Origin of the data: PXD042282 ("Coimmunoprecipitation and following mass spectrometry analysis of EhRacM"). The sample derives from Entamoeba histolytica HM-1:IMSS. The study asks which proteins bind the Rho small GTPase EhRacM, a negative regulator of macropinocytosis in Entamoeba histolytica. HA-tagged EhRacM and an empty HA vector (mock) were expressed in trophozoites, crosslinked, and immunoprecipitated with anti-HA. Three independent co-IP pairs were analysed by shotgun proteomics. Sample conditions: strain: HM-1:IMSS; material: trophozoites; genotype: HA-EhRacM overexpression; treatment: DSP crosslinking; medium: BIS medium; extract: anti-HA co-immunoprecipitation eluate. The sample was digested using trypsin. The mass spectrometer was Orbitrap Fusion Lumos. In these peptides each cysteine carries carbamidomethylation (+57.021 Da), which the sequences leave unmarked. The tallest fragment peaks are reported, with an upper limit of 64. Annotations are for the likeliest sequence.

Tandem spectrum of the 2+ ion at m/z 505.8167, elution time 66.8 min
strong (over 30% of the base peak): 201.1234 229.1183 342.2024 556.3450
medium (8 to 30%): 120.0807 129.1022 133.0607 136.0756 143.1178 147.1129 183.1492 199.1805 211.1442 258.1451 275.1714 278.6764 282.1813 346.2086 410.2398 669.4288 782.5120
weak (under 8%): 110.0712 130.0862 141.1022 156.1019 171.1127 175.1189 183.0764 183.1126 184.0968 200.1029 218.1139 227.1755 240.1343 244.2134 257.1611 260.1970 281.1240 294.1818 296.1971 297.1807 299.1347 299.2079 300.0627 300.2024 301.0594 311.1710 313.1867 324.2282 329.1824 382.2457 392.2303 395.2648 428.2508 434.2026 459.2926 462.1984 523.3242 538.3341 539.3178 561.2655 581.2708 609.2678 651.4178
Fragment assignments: 147.1129: y1 +K, 275.1714: y2 +Q, 346.2086: y3 +A, 459.2926: y4 +I, 556.3450: y5 +P, 278.6764: y5(2+), 669.4288: y6 +I, 782.5120: y7 +L, 229.1183: b2 +DL, 342.2024: b3 +L, 129.1022: y1-H2O, 130.0862: y1-NH3, 257.1611: y2-H2O, 258.1451: y2-NH3, 329.1824: y3-NH3, 539.3178: y5-NH3, 201.1234: a2, 183.1492: internal-IP-CO, 199.1805: internal-LL-CO, 200.1029: internal-AQ, 211.1442: internal-IP, 227.1755: internal-LL, 282.1813: internal-PIA, 313.1867: internal-IAQ, 324.2282: internal-LIP, 395.2648: internal-IPIA, 410.2398: internal-PIAQ
Peptide: DLLIPIAQK
Match confidence: almost certain
Modifications: none | Cleavages seen: 7 of 8 | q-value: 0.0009 | Organism: Entamoeba histolytica | Order taken from the database: D1-L2